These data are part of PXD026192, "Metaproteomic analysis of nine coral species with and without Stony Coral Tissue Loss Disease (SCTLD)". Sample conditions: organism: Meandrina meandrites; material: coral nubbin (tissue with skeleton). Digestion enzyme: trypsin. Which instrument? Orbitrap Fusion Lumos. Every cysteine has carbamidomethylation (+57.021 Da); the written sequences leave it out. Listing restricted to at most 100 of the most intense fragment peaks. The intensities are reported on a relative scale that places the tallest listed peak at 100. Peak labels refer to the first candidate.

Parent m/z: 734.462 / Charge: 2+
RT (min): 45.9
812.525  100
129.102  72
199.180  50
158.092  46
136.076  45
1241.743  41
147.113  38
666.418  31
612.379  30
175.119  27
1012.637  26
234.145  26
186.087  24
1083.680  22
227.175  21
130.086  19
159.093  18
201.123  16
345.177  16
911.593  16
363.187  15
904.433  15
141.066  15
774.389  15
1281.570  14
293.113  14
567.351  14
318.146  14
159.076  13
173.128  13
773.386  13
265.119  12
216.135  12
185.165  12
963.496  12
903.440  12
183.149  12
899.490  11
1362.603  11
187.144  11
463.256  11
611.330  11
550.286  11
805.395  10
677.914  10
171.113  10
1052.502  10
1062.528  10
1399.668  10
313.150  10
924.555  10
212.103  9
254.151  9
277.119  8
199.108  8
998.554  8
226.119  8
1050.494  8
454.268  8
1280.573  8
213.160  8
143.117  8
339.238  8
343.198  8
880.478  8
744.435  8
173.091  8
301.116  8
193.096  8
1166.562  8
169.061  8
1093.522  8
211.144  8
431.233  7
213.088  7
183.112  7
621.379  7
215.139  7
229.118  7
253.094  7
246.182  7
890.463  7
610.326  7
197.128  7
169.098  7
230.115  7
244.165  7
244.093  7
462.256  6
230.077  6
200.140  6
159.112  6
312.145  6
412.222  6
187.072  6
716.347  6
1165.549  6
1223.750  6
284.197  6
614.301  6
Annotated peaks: 147.113 = y(1) +K | 246.182 = y(2) +V | 812.525 = y(7) | 911.593 = y(8) +V | 1012.637 = y(9) +T | 1083.680 = y(10) +A | 1241.743 = y(12) +GT | 621.379 = y(12) 2+ | 677.914 = y(13) 2+ +L | 227.175 = b(2) +LL | 284.197 = b(3) +G | 129.102 = y(1)-H2O | 130.086 = y(1)-NH3 | 1223.750 = y(12)-H2O | 612.379 = y(12)-H2O 2+ | 199.180 = a(2) | 212.103 = internal GTA-H2O | 230.115 = internal GTA | 339.238 = internal PLK | 343.198 = internal LGTA | 454.268 = internal PLKD | 567.351 = internal PLKDL | 666.418 = internal PLKDLV
Top candidate: LLGTATVPLKDLVK
Estimated confidence: 99%
Share of listed intensity explained: 39%; Neutral mass: 1466.909 Da; Order not shown by the fragments: P8-L12